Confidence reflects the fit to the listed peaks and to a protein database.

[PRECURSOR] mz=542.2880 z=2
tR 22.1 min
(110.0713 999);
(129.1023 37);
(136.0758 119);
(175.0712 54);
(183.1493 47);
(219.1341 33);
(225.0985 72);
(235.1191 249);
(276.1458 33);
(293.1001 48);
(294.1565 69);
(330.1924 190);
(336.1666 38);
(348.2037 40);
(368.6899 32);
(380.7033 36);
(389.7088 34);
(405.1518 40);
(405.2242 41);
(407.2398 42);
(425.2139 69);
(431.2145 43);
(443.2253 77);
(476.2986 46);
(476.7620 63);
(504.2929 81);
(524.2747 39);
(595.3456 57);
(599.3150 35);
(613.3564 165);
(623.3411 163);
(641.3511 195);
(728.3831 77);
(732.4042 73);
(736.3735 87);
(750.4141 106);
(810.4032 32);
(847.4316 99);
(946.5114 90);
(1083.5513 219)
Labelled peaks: 110.0713 (imm. H) | 175.0712 (internal SS) | 219.1341 (y2) | 225.0985 (internal HS) | 235.1191 (b2) | 294.1565 (internal HGV) | 330.1924 (b3-H2O) | 348.2037 (b3) | 368.6899 (y7^2) | 380.7033 (b7-H2O^2) | 389.7088 (b7^2) | 405.2242 (internal PLHG) | 407.2398 (internal LHGV) | 425.2139 (y4-H2O) | 431.2145 (internal HGVH) | 443.2253 (y4) | 504.2929 (internal PLHGV) | 524.2747 (b5-H2O) | 599.3150 (y6) | 613.3564 (a6) | 623.3411 (b6-H2O) | 641.3511 (b6) | 736.3735 (y7) | 847.4316 (b8-H2O) | 946.5114 (y9)
First choice: HPLHGVHSSL
Reliability: secure, 99%
Modifications: none | Theoretical neutral mass: 1082.5621 Da | Error: -0.6 ppm | Bonds covered: 7 of 9 | Taxon: Homo sapiens | Precursor neutral mass: 1082.561 Da | Order taken from the database: G5-V6, S9-L10

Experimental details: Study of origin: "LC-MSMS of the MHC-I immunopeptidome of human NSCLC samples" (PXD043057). Species sampled: Homo sapiens. Sample details: material: lung tumor tissue; clinical group: non-small cell lung carcinoma; extract: MHC class I immunoprecipitation (W6/32), eluted peptides. No digest: the peptides were measured without adding a protease. For these measurements the instrument was orbitrap.